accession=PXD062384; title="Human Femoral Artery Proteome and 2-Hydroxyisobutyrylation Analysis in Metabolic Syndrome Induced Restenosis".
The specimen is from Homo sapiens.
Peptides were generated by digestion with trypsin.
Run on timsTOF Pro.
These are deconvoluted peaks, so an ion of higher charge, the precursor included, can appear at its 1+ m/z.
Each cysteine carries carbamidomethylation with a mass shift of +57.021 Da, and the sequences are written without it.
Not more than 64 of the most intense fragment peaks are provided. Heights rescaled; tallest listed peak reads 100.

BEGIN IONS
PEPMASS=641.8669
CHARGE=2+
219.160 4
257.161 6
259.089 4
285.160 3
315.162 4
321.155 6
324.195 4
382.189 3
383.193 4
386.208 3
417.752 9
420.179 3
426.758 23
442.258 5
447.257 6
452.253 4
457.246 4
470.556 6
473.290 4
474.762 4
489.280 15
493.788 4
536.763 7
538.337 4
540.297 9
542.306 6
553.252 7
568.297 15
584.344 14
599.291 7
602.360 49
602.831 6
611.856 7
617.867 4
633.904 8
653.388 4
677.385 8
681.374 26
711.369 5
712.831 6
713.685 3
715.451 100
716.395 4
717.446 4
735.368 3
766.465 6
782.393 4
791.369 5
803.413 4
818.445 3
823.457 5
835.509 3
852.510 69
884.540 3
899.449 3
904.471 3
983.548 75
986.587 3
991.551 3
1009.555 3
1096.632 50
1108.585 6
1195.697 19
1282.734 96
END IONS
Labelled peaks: 489.28 = y4 | 602.36 = y5 +L | 715.45 = y6 +L | 852.51 = y7 +H | 426.76 = y7^2 | 983.55 = y8 +M | 1096.63 = y9 +I | 1195.70 = y10 +V | 568.30 = b5 | 681.37 = b6 +L | 1009.56 = b9 +LSQ | 257.16 = y2-17 | 417.75 = y7-18^2 | 991.55 = b9-18 | 540.30 = a5 | 653.39 = a6 | 1282.73 = parent | 382.19 = IMH internal
Proposed sequence: SVIMHLLSQVR
Reliability: 0.99
PTMs: none
Monoisotopic mass: 1281.7227 Da
Error: -2.7 ppm
Matched intensity: 72%
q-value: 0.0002
From protein: Oxysterol-binding protein-related protein 9 (OSBPL9, Q96SU4)
Protein's organism: Homo sapiens